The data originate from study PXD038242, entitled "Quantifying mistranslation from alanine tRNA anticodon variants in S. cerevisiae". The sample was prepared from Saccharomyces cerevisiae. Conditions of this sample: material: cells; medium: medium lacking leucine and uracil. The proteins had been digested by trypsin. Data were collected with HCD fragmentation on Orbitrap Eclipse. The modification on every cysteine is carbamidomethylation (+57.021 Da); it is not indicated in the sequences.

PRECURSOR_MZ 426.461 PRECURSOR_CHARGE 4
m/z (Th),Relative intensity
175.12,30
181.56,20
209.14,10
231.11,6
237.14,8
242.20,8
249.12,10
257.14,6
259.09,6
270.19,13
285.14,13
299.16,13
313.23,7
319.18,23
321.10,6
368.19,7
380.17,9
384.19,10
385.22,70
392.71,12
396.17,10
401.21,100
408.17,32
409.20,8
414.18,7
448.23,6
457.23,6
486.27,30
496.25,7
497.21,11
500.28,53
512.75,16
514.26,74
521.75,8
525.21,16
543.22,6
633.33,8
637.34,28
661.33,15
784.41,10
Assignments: 175.12: y1 +R; 401.21: y3 +PE; 500.28: y4 +V; 637.34: y5 +H; 319.18: y5(2+); 784.41: y6 +F; 392.71: y6(2+); 457.23: y7(2+) +E; 521.75: y8(2+) +E; 270.19: b2 +RL; 385.22: b3 +D; 514.26: b4 +E; 661.33: b5 +F; 384.19: y3-NH3; 448.23: y7-H2O(2+); 512.75: y8-H2O(2+); 368.19: b3-NH3; 496.25: b4-H2O; 249.12: b4-NH3(2+); 242.20: a2; 486.27: a4; 633.33: a5; 209.14: internal-HV-CO; 237.14: internal-HV; 257.14: internal-FH-CO; 259.09: internal-EE; 285.14: internal-FH; 396.17: internal-EFH-H2O; 414.18: internal-EFH; 543.22: internal-EEFH
Ranking:
#1 RLDEFEEFHVPER [almost certain]
PTMs: none
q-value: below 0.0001
Protein: Chromo domain-containing protein 1 (CHD1, P32657)
Observed mass: 1701.815 Da